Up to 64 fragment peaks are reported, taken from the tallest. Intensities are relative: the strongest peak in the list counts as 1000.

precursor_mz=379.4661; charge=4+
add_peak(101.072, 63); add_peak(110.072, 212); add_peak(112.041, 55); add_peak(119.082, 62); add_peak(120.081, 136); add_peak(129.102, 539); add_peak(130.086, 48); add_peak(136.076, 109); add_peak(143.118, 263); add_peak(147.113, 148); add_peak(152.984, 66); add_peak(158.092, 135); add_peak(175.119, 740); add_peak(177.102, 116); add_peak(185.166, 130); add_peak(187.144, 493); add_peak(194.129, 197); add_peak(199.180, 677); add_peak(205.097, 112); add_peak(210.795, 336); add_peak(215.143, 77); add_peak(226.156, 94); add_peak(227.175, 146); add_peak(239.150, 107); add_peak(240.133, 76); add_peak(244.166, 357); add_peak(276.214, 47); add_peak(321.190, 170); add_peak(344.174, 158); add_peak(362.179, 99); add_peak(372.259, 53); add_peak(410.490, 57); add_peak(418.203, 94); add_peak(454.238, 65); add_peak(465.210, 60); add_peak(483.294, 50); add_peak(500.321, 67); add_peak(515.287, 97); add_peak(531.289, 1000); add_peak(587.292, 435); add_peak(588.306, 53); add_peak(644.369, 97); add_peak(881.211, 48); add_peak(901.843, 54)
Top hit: TIDSKLDELQKPK, 90%
Monoisotopic mass: 1513.8352 Da | Mass error: +0.1 ppm | Bonds covered: 5 of 12 | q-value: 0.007 | Neutral mass: 1513.835 Da
Interpreted peaks: 147.11 is y1; 244.17 is y2; 372.26 is y3; 500.32 is y4; 215.14 is b2; 129.10 is y1-H2O; 130.09 is y1-NH3; 226.16 is y2-H2O; 483.29 is y4-NH3; 187.14 is a2; 101.07 is imm(Q)

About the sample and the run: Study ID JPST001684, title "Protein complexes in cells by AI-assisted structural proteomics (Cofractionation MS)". The sample is from Bacillus subtilis subsp. subtilis str. 168. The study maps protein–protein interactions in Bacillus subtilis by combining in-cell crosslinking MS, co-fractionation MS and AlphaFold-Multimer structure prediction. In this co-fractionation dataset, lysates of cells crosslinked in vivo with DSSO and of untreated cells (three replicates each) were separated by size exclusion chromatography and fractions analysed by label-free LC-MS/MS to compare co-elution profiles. Sample conditions: strain: 168. Proteins were proteolysed with trypsin. Spectra were acquired on Q Exactive.